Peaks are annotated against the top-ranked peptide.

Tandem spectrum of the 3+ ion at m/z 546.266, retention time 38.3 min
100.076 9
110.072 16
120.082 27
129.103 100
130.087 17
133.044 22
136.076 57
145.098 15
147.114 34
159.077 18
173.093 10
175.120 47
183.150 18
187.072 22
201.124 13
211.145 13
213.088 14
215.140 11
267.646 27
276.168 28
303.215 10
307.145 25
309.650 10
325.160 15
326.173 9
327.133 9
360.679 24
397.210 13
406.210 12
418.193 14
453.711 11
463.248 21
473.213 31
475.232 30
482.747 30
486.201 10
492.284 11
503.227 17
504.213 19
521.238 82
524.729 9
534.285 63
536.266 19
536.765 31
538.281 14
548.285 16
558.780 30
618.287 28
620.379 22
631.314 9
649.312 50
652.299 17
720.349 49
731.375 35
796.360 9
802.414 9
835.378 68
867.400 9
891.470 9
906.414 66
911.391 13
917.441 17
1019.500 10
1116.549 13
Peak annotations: y1 (175.120), y2 (303.215), y3 (463.248), y4 (534.285), y4++ (267.646), y5 (649.312), y5++ (325.160), y6 (720.349), y6++ (360.679), y7 (835.378), y7++ (418.193), y8 (906.414), y8++ (453.711), y9 (1019.500), y10 (1116.549), y10++ (558.780), b3 (406.210), b4 (521.238), b5 (618.287), b5++ (309.650), b6 (731.375), b7 (802.414), b8 (917.441), b4-H2O (503.227), b4-NH3 (504.213), internal AD-CO (159.077), internal PL-CO (183.150), internal AD (187.072), internal PL (211.145), internal DP (213.088), internal DPL (326.173), internal NDP (327.133), internal DPLA (397.210), imm(C(cam)) (133.044), imm(Y) (136.076)
Candidate sequences: {"KYNDPLADADAC(cam)KR": "99%"}
Mods: carbamidomethylation on C12; Formula: C68H109N21O24S; Matched intensity: 61%; Backbone bonds with an ion: 11 of 13; From protein: pH-responsive protein 1 (PHR1, P43076); Protein positions: 71-84; Protein's organism: Candida albicans; Precursor neutral mass: 1635.776 Da; Order not shown by the fragments: K1-N3

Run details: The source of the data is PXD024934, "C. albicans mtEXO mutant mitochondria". This sample is of Candida albicans origin. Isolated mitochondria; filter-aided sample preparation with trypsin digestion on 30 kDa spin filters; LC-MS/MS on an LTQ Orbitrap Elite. The digest was prepared with trypsin. Fragment spectra were generated by HCD and measured on LTQ Orbitrap Elite.